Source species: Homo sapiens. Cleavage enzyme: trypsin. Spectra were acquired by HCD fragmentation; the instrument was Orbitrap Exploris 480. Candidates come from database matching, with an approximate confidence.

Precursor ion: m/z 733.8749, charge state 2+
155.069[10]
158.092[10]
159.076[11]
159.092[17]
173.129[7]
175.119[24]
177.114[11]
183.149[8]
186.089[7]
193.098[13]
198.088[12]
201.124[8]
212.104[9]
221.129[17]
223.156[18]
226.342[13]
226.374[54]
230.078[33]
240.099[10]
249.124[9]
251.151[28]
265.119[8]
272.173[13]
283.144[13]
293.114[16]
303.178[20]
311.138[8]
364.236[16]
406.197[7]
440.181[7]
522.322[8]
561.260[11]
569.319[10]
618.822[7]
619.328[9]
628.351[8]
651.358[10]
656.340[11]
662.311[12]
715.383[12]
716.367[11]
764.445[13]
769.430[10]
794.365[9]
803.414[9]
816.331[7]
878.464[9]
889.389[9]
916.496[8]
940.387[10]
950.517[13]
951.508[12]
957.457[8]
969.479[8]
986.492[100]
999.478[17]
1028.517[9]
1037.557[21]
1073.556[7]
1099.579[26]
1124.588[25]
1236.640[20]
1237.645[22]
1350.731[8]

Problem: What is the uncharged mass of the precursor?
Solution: 1465.735 Da [(m/z − 1.00728) × 2].

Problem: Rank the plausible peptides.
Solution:
1) DNLSSWLEHLPR - high

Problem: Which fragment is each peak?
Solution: y1-NH3 = 158.092; immonium W = 159.092; y1 = 175.119; b2 = 230.078; y2 = 272.173; y4 = 522.322; y10(2+) = 619.328; y5 = 651.358; y6 = 764.445; y7 = 950.517; y8 = 1037.557; y9 = 1124.588

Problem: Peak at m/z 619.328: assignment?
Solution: The peak at m/z 619.328 belongs to y10(2+), i.e. the last 10 residues (LSSWLEHLPR), charge 2+.

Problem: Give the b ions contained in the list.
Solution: b2.

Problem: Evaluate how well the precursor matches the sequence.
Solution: Referenced to the computed m/z of 733.8730, the error is +2.6 ppm.

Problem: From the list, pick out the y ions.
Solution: y1, y2, y4, y5, y6, y7, y8, y9 and y10.